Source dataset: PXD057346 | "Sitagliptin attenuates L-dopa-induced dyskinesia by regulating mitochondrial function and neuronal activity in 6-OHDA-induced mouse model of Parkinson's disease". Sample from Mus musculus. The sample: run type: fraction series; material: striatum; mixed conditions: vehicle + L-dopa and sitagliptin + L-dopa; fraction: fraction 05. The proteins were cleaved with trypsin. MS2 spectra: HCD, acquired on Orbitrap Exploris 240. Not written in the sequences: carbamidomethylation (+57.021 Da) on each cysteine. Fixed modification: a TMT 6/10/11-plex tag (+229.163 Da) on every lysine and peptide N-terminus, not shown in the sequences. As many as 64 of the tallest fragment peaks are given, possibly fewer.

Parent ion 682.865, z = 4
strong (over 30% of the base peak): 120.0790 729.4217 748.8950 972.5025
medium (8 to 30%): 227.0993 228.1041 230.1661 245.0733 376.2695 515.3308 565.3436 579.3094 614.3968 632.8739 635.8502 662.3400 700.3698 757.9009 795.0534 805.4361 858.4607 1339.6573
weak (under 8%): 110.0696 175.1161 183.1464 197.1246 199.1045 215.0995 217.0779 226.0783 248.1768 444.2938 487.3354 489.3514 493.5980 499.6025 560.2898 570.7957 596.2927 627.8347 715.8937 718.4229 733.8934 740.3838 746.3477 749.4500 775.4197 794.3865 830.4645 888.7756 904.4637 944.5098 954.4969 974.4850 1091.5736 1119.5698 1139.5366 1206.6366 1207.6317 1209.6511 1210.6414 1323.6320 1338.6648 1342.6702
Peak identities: 376.2695 = y1 +K | 662.3400 = y4 +GS[Dehydrated]C | 775.4197 = y5 +I | 904.4637 = y6 +E | 579.3094 = y8(2+) +PR | 635.8502 = y9(2+) +L | 700.3698 = y10(2+) +E | 748.8950 = y11(2+) +P | 499.6025 = y11(3+) | 805.4361 = y12(2+) +L | 444.2938 = b2 +TL | 515.3308 = b3 +A | 614.3968 = b4 +V | 729.4217 = b5 +D | 858.4607 = b6 +E | 972.5025 = b7 +N | 1119.5698 = b8 +F | 570.7957 = y8-17(2+) | 740.3838 = y11-17(2+) | 954.4969 = b7-18 | 487.3354 = a3 | 830.4645 = a6 | 944.5098 = a7 | 1091.5736 = a8 | 199.1045 = internal PE-28 | 215.0995 = internal VD | 217.0779 = internal DE-28 | 227.0993 = internal PE | 245.0733 = internal DE | 120.0790 = immonium F | 230.1661 = whole tag
Possible identities:
1. TLAVDENFLPELPREIGS[Dehydrated]CK: 85%
Modified residues: dehydration on S18
Molecular formula: C116[13C]8H200N28[15N]2O36S
Calculated mass: 2727.4671 Da
Explained intensity: 74%
Backbone bonds with an ion: 15 of 19
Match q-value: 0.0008
Protein: Leucine-rich repeat-containing protein 7 (Lrrc7, Q80TE7)
Position in protein: 326-345
Species: Mus musculus